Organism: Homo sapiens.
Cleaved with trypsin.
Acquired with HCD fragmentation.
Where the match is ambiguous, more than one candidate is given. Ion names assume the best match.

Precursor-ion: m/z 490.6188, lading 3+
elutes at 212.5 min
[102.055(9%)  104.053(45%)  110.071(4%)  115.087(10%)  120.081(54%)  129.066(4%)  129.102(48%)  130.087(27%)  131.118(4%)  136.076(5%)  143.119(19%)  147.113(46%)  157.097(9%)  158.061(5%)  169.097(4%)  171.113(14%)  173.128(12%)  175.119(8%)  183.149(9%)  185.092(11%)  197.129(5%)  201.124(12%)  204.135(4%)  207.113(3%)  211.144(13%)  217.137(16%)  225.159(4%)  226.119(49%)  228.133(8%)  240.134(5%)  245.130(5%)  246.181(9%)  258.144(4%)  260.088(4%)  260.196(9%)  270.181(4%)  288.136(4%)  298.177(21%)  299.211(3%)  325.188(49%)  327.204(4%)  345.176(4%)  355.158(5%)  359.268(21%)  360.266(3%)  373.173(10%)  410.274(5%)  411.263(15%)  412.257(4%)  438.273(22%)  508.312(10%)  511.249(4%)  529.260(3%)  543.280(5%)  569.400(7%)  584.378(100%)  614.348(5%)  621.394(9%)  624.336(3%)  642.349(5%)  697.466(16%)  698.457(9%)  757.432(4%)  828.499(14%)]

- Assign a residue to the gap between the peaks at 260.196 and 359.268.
  Measured gap 99.072 versus residue mass 99.068: a match to valine (V).

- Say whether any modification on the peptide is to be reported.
  No, none to report.

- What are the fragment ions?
  y1 +K: 147.113
y2 +L: 260.196
y3 +V: 359.268
y5 +PQ: 584.378
y6 +L: 697.466
y7 +M: 828.499
b2 +LS: 201.124
b4 +DG: 373.173
b6 +IG: 543.280
b7 +V: 642.349
y1-H2O: 129.102
y1-NH3: 130.087
b4-H2O: 355.158
b7-H2O: 624.336
a2: 173.128
a4: 345.176
a7: 614.348
int GIG: 228.133
int SDG: 260.088
int IGV: 270.181
int GVM: 288.136
int PQV: 325.188
int GIGV: 327.204
int LPQV: 438.273
imm M: 104.053

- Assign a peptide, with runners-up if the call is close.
  LSDGIGVMLPQVLK [confident, 98%]